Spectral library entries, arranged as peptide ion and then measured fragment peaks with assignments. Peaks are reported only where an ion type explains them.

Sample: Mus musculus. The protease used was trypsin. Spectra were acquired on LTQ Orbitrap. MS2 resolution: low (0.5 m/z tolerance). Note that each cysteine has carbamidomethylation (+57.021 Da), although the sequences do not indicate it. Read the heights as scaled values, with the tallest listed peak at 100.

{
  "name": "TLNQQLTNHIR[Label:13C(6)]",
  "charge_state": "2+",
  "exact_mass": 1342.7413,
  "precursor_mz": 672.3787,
  "mzs": [431.44,457.32,499.35,508.48,545.34,565.45,567.31,585.37,646.46,647.45,663.77,759.40,760.60,870.56,887.49,888.58,1015.58,1016.67,1050.58,1129.61,1146.51,1163.55,1164.68],
  "intensities": [17,5,8,4,24,77,4,5,46,8,100,38,7,4,25,6,18,4,10,12,5,17,6],
  "annotation": ["y3+","b4+","y8-H2O++","y8++","y4+","y9++","b5-H2O+","b5+","y5+","y5+ 13C","precursor-H2O++","y6+","y6+ 13C","y7-NH3+","y7+","y7+ 13C","y8+","y8+ 13C","b9+","y9+","b10-NH3+","b10+","b10+ 13C"]
}
Estimated confidence: very high, 99%

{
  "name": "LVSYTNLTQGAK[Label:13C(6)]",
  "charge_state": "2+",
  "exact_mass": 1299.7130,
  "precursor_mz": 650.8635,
  "mzs": [281.23,409.42,435.39,510.36,544.84,623.41,641.74,737.40,773.55,838.64,1001.63,1020.59,1088.57,1089.65,1148.54],
  "intensities": [7,9,19,28,8,8,89,11,7,22,22,17,100,15,13],
  "annotation": ["y3+","y4+","a4+","y5+","y10++","y6+","precursor-H2O++","y7+","b7-H2O+","y8+","y9+","b9+","y10+","y10+ 13C","b11+"]
}
Estimated confidence: very high, 99%